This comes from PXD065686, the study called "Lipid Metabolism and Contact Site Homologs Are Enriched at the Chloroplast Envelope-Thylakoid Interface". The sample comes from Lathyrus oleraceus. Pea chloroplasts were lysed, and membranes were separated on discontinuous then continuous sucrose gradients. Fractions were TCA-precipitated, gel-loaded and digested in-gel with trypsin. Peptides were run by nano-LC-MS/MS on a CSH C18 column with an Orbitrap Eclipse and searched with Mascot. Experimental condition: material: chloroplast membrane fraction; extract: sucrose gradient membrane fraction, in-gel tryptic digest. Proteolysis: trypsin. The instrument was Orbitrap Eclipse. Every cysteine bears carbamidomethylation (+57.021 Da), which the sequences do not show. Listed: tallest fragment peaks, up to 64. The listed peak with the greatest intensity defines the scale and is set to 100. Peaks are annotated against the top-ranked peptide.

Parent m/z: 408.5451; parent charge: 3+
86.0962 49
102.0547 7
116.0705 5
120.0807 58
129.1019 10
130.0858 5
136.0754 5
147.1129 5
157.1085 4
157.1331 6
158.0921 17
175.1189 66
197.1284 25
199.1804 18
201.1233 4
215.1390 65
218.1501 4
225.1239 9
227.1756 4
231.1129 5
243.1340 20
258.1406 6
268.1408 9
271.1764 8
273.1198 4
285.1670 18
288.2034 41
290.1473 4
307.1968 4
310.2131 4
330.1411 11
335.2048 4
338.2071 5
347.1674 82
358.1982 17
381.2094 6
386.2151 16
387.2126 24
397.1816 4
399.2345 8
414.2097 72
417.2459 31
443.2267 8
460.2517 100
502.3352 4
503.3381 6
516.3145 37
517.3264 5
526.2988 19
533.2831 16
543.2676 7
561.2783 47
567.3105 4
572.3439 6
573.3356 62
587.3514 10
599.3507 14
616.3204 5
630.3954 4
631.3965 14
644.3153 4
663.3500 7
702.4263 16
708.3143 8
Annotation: 86.10: imm(L/I) | 102.05: imm(E) | 120.08: imm(F) | 157.11: y1-H2O | 158.09: y1-NH3 | 175.12: y1 | 215.14: internal EL-CO | 225.12: internal EL-H2O | 243.13: internal EL | 268.14: b2-NH3 | 271.18: y2-NH3 | 285.17: b2 | 288.20: y2 | 386.22: a3 | 387.21: precursor-CH4SO^3 | 397.18: b3-NH3 | 399.23: y3-H2O | 414.21: b3 | 417.25: y3 | 516.31: y4 | 533.28: a4 | 543.27: b4-H2O | 561.28: b4 | 599.35: y5-CH4SO | 644.32: b5-CH4SO | 663.35: y5 | 708.31: b5
Interpretation: RQEFM[Oxidation]VELR
Reliability: almost certain
Formula: C52H86N16O16S
Calculated mass: 1222.6128 Da
Precursor mass error: +0.5 ppm
Matched intensity: 57%
Organism: Pisum sativum
Neutral mass: 1222.613 Da
Stretches of unproven order: R1-Q2